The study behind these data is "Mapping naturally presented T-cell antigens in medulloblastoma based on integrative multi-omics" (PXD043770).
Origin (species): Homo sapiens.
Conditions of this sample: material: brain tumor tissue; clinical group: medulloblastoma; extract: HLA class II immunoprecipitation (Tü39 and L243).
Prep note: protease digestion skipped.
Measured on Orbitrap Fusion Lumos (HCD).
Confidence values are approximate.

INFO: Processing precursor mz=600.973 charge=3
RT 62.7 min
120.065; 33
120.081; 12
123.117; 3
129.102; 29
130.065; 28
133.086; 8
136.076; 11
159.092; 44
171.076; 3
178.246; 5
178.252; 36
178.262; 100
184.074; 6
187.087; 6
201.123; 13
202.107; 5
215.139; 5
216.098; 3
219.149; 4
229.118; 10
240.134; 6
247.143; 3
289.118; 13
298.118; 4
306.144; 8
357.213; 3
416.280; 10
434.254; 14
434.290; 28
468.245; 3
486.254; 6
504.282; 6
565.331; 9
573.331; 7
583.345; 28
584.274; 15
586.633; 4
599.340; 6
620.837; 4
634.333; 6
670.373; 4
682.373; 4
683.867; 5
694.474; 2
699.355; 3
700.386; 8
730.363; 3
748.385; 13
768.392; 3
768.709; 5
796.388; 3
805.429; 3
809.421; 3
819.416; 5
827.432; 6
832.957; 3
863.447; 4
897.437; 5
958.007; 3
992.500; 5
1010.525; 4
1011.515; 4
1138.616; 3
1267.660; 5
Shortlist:
1. VEKELTYEKFVEWT	confident, 99%
PTMs: none
Matched intensity: 32%
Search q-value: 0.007
Precursor neutral mass: 1799.897 Da
Residues the ladder does not order: V1-E2, K9-F10
Fragment ions: 120.065 y1; 120.081 immonium F; 136.076 immonium Y; 159.092 immonium W; 201.123 a2; 229.118 b2; 306.144 y2; 357.213 b3; 468.245 b4-H2O; 486.254 b4; 504.282 internal-EKFV; 599.340 b5; 634.333 b10^2+; 682.373 b6-H2O; 683.867 b11^2+; 700.386 b6; 748.385 b12^2+; 809.421 y6; 863.447 b7; 992.500 b8; 1267.660 b10